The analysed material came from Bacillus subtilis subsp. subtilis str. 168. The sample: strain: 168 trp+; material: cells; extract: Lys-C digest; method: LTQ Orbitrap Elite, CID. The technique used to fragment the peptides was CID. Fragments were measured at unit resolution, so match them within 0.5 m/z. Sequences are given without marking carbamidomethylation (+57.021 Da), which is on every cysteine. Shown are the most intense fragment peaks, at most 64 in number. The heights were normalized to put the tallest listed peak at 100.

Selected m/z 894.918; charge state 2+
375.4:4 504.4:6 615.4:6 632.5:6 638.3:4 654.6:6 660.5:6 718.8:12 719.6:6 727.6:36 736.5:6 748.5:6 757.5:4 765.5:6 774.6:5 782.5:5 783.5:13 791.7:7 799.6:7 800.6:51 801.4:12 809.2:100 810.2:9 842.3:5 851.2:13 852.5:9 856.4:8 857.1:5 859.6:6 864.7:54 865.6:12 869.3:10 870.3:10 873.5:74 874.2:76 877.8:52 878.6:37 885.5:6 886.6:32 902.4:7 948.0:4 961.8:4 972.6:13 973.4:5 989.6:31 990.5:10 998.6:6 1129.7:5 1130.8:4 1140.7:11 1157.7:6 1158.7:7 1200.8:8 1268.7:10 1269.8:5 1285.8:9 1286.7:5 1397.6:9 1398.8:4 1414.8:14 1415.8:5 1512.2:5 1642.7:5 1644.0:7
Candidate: [Carbamyl]-EYPRANQSPAQENNK, 0.80; else another sequence or form, 0.20
Observed mass: 1787.821 Da
Peak assignments:
y14++ 809.2
y7+ 800.6
y13++ 727.6
b8+ 989.6
b12+ 1414.8
b8-NH3+ 972.6
y7-NH3+ 783.5
y7+ 13C 801.4
b10-NH3+ 1140.7
b8+ 13C 990.5
b11-NH3+ 1268.7
b11+ 1285.8
b12-NH3+ 1397.6
y11+ 1200.8
b7+ 902.4
y9-NH3+ 998.6
y5-NH3+ 615.4
y4+ 504.4
b10+ 1157.7
b5+ 660.5
b7-NH3+ 885.5
b8-NH3+ 13C 973.4
b11-NH3+ 13C 1269.8
y7-H2O+ 782.5
b6+ 774.6
b11+ 13C 1286.7
b14+ 1642.7
b12+ 13C 1415.8
b6-NH3+ 757.5
y3+ 375.4
b12-NH3+ 13C 1398.8